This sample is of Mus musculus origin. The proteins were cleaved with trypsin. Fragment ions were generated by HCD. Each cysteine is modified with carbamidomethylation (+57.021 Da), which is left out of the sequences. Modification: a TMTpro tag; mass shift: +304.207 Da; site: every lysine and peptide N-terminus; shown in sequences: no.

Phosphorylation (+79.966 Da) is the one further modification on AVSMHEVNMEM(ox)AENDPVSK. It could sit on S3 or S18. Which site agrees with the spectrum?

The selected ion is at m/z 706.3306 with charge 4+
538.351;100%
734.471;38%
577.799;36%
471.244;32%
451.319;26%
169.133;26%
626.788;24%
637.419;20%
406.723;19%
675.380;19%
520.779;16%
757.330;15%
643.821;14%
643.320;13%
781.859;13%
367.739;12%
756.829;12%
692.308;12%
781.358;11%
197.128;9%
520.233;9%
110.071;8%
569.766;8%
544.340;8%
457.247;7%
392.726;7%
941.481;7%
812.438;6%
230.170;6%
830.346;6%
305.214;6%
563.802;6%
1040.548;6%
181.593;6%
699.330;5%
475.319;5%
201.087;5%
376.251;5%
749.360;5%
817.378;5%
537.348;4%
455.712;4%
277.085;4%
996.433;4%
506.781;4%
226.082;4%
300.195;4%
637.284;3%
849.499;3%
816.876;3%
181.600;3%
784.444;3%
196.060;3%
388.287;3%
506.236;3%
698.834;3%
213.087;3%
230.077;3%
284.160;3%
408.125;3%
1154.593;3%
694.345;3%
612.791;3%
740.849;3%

The site of modification is S3; the peptide is AVS(ph)MHEVNMEM(ox)AENDPVSK. Judged by y2 at 538.351, b8(2+) at 626.788 and y4 at 734.471, the fit is to S3 and not to S18.

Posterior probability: 99%
Marked peaks: 538.351 y2 | 734.471 y4 | 577.799 b8-98(2+) | 471.244 b6-98(2+) | 451.319 y1 | 169.133 PV-28 internal | 626.788 b8(2+) | 637.419 y3 | 406.723 b5-98(2+) | 675.380 b4-98 | 520.779 b7-98(2+) | 757.330 b10(2+) iso1 | 643.821 b9-98(2+) iso1 | 643.320 b9-98(2+) | 781.859 b11-98(2+) iso1 | 367.739 y4(2+) | 756.829 b10(2+) | 692.308 b9(2+) | 781.358 b11-98(2+) | 197.128 PV internal | 520.233 b6(2+) | 110.071 imm(H) | 569.766 b7(2+) | 544.340 b3-98 | 941.481 b6-98 | 812.438 b5-98 | 830.346 b11(2+) | 305.214 intact tag | 1040.548 b7-98 | 475.319 b2 | 201.087 AE internal | 376.251 b1 | 817.378 b12-98(2+) iso1 | 455.712 b5(2+) | 277.085 EM(ox) internal | 849.499 y5 | 816.876 b12-98(2+) | 213.087 DP internal | 230.077 ND internal | 284.160 PVS internal | 408.125 MEM(ox) internal | 1154.593 b8-98